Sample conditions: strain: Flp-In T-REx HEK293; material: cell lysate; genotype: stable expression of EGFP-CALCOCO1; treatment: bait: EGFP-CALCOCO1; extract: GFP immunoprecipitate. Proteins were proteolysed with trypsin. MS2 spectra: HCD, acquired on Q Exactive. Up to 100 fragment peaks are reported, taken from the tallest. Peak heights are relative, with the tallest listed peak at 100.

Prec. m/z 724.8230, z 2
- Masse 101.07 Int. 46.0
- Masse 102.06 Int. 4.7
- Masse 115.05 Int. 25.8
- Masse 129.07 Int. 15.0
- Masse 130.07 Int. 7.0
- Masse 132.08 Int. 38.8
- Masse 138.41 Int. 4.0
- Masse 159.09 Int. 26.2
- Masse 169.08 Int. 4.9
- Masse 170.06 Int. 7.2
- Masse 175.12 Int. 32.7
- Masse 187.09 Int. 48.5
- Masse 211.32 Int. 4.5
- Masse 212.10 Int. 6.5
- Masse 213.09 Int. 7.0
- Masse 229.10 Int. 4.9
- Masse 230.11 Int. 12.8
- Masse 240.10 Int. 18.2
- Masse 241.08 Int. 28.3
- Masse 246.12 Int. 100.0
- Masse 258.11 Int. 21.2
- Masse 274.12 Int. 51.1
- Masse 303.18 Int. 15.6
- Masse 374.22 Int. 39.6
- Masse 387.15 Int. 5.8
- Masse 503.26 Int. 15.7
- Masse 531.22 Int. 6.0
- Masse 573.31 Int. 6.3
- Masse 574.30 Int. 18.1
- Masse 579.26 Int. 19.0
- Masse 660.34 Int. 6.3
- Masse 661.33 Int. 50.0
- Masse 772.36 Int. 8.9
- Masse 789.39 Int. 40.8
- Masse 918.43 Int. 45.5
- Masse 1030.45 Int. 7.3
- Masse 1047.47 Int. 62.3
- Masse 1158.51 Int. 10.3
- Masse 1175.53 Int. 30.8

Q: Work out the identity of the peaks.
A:
| m/z | ion |
|---|---|
| 101.07 | imm(Q) |
| 102.06 | imm(E) |
| 159.09 | imm(W) |
| 175.12 | y1 |
| 230.11 | internal QE-CO |
| 240.10 | internal QE-H2O |
| 246.12 | a2 |
| 258.11 | internal QE |
| 274.12 | b2 |
| 303.18 | y2 |
| 374.22 | y3 |
| 387.15 | internal QEE |
| 503.26 | y4 |
| 531.22 | b4 |
| 574.30 | y5 |
| 579.26 | y10-H2O^2 |
| 661.33 | y6 |
| 772.36 | y7-NH3 |
| 789.39 | y7 |
| 918.43 | y8 |
| 1030.45 | y9-NH3 |
| 1047.47 | y9 |
| 1158.51 | y10-NH3 |
| 1175.53 | y10 |

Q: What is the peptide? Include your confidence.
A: SWQEEQSAQ(+0.98)AQR
Estimated probability: 98%

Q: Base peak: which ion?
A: m/z 246.12 = a2; the first 2 residues (SW), charge 1+, minus CO.

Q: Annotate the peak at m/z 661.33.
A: m/z 661.33 is due to y6, that is, the last 6 residues (SAQAQR), charge 1+.

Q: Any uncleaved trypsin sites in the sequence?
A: No missed cleavages.

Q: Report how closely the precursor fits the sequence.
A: Calc. m/z 724.8237, error -0.9 ppm.